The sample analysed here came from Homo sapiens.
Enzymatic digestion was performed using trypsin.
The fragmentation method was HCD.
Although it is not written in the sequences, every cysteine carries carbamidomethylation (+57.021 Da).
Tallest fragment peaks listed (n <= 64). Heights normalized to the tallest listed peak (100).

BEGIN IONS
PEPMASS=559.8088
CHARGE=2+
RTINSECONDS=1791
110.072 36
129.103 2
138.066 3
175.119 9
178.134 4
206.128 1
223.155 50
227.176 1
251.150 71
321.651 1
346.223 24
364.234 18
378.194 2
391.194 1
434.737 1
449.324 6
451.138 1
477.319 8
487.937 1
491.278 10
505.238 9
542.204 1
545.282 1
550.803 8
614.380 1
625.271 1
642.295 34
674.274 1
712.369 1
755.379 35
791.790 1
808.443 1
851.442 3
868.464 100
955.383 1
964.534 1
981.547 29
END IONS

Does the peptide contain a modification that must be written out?
No reportable modification.

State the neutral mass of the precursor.
From (m/z − 1.00728) × 2 we get 1117.603 Da.

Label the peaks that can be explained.
175.119	y1
391.194	y3
505.238	y4
642.295	y5
321.651	y5(2+)
755.379	y6
378.194	y6(2+)
868.464	y7
434.737	y7(2+)
981.547	y8
491.278	y8(2+)
251.150	b2
364.234	b3
477.319	b4
614.380	b5
625.271	y5-NH3
851.442	y7-NH3
346.223	b3-H2O
223.155	a2
449.324	a4
550.803	precursor-H2O(2+)
227.176	int LL
110.072	Imm-H

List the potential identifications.
HLLIHNSER [99%]

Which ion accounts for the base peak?
The annotation at m/z 868.464 is y7, which stands for the last 7 residues (LIHNSER), charge 1+.